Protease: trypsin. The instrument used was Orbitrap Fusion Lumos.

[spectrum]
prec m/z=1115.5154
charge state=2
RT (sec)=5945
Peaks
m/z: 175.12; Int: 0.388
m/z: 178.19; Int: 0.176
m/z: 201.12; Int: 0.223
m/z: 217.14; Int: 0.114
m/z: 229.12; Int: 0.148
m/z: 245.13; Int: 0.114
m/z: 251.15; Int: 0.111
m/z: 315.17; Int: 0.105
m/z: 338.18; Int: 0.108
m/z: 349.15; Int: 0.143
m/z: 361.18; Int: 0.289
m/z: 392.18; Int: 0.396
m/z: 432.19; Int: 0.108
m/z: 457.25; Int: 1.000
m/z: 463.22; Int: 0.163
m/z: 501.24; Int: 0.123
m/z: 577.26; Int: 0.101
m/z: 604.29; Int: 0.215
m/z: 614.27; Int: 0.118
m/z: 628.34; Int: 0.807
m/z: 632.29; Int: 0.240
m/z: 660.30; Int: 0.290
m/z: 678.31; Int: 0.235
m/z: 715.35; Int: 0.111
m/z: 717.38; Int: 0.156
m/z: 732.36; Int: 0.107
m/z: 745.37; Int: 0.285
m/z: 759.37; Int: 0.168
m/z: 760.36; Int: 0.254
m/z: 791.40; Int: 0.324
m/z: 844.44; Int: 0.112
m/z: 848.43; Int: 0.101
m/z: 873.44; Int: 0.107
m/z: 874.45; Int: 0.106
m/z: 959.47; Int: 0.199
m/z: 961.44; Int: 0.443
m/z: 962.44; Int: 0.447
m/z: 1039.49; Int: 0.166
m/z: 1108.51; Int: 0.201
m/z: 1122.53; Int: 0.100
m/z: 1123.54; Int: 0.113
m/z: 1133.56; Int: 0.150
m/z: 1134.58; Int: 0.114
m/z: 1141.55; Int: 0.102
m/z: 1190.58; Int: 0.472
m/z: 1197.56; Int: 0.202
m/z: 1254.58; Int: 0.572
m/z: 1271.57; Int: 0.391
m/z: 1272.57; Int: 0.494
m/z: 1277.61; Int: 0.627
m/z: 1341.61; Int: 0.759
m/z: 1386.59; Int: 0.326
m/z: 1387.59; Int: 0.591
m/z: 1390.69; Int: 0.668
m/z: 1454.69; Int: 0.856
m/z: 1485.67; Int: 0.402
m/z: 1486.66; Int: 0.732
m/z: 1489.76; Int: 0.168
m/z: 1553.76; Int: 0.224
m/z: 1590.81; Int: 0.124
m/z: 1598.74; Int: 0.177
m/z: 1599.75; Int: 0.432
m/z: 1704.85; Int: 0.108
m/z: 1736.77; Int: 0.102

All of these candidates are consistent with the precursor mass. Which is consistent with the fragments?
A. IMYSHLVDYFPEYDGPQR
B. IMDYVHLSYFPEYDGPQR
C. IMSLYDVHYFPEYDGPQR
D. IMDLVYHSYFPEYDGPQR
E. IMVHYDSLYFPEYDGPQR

IMYSHLVDYFPEYDGPQR, listed as A. In terms of matched b and y ions, the counts are 14 for A, 8 for B, 8 for C, 8 for D and 8 for E.

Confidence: 99%
Assignments: y1 at 175.12, a2 at 217.14, b2 at 245.13, SHL internal at 338.18, y4 at 457.25, YSHL internal at 501.24, a5 at 604.29, b5-H2O at 614.27, b5 at 632.29, a6 at 717.38, b6 at 745.37, b7 at 844.44, b8 at 959.47, y8 at 961.44, y8+i at 962.44, y9 at 1108.51, b9 at 1122.53, b9+i at 1123.54, y10 at 1271.57, y10+i at 1272.57, y11 at 1386.59, y12 at 1485.67, y13 at 1598.74
Probable second peptide in the scan: DLYANTVLSGGTTM(+15.99)YPGIADR, 2+, precursor 1116.04. Ions: b2 at 229.12, y3 at 361.18, b3 at 392.18, b4 at 463.22, b5 at 577.26, y6 at 628.34, b6 at 678.31, y7 at 791.40, y9 at 1039.49, y11 at 1197.56, y12 at 1254.58, y13 at 1341.61, y14 at 1454.69, y15 at 1553.76